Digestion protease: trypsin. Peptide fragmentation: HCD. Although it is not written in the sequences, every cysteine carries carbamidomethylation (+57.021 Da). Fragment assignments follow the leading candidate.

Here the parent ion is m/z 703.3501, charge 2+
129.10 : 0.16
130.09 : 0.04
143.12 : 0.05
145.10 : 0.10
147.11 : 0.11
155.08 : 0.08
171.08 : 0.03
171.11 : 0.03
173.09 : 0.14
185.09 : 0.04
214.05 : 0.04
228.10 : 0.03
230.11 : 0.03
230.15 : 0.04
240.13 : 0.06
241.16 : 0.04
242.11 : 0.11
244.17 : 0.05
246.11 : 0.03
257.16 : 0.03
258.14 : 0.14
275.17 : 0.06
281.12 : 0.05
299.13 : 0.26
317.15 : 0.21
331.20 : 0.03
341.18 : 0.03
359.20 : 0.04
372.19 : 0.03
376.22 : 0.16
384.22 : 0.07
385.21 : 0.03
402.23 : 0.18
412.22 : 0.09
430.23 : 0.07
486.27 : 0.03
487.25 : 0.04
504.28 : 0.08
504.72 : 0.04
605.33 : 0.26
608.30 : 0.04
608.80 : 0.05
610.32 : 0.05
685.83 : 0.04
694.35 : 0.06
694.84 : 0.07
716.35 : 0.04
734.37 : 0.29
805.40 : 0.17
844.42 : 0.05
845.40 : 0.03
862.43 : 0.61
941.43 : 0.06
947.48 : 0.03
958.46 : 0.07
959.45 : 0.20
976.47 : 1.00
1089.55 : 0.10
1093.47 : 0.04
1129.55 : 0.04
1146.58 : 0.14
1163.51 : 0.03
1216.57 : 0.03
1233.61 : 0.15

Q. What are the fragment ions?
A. y1 +K = 147.11; y2 +Q = 275.17; y3 +T = 376.22; y4 +Q = 504.28; y5 +T = 605.33; y6 +E = 734.37; y7 +A = 805.40; y8 +G = 862.43; y9 +N = 976.47; y10 +I = 1089.55; y11 +G = 1146.58; y12 +S = 1233.61; b2 +AT = 173.09; b4 +SG = 317.15; b5 +I = 430.23; y1-H2O = 129.10; y1-NH3 = 130.09; y2-H2O = 257.16; y2-NH3 = 258.14; y3-NH3 = 359.20; y4-H2O = 486.27; y4-NH3 = 487.25; y6-H2O = 716.35; y8-H2O = 844.42; y8-NH3 = 845.40; y9-H2O = 958.46; y9-NH3 = 959.45; y11-NH3 = 1129.55; y12-NH3 = 1216.57; y12-H2O^2 = 608.30; y12-NH3^2 = 608.80; b2-H2O = 155.08; b3-H2O = 242.11; b4-H2O = 299.13; b5-H2O = 412.22; a2 = 145.10; a5 = 402.23; prec-NH3^2 = 694.84; int(GI-CO) = 143.12; int(GI) = 171.11; int(TSG-H2O) = 228.10; int(TQ) = 230.11; int(TSG) = 246.11; int(SGIN) = 372.19

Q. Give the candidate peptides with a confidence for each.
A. ATSGINGAETQTQK (high, 99%)

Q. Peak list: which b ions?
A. b2, b4 and b5.